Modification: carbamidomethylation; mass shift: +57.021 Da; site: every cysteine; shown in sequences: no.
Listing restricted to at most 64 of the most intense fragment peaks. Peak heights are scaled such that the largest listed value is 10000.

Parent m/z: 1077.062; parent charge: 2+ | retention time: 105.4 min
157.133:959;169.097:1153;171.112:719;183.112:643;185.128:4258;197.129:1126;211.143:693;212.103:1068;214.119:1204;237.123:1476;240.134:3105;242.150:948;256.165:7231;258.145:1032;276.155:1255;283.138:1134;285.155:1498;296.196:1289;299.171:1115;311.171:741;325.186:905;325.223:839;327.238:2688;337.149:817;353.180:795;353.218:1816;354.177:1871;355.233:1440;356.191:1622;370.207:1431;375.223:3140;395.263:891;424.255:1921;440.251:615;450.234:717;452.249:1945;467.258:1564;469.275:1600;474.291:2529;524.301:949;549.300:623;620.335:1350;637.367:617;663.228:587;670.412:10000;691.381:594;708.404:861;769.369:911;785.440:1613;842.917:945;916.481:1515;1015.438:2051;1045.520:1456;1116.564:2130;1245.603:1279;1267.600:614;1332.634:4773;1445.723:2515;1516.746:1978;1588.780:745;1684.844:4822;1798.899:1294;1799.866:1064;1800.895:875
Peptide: IAAVNPAALSEAEMDPVVVEK
Chance of being right: 99%
Mods: none
Formula: C94H157N23O32S
Intensity explained: 81%
Backbone bonds with an ion: 16 of 20
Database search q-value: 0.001
From protein: Elongation factor Ts (tsf, Q5LRZ5)
Residues: 182-202
Taxon: Ruegeria pomeroyi
Residues whose order the peaks leave open: I1-A2, P6-A7, P16-V17, E20-K21
Peaks accounted for:
276.16: y2
375.22: y3
474.29: y4
670.41: y6
785.44: y7
916.48: y8
1045.52: y9
1116.56: y10
1245.60: y11
1332.63: y12
1445.72: y13
1516.75: y14
1684.84: y16
842.92: y16^2
1798.90: y17
185.13: b2
256.17: b3
355.23: b4
469.28: b5
637.37: b7
708.40: b8
258.15: y2-H2O
452.25: b5-NH3
549.30: b6-NH3
620.34: b7-NH3
691.38: b8-NH3
157.13: a2
327.24: a4
169.10: internal-PA
171.11: internal-AV
197.13: internal-PV
212.10: internal-NP
214.12: internal-VN
240.13: internal-PAA
242.15: internal-AAV
283.14: internal-NPA
285.16: internal-AVN
296.20: internal-PVV
311.17: internal-VNP
353.22: internal-PAAL
354.18: internal-NPAA
356.19: internal-AAVN
395.26: internal-PVVV
440.25: internal-PAALS

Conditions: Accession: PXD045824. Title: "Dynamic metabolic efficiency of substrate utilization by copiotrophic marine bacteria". Species in the dataset: Alteromonas macleodii and Ruegeria pomeroyi DSS-3. Enzyme used for proteolysis: trypsin. Instrument used: Orbitrap Fusion.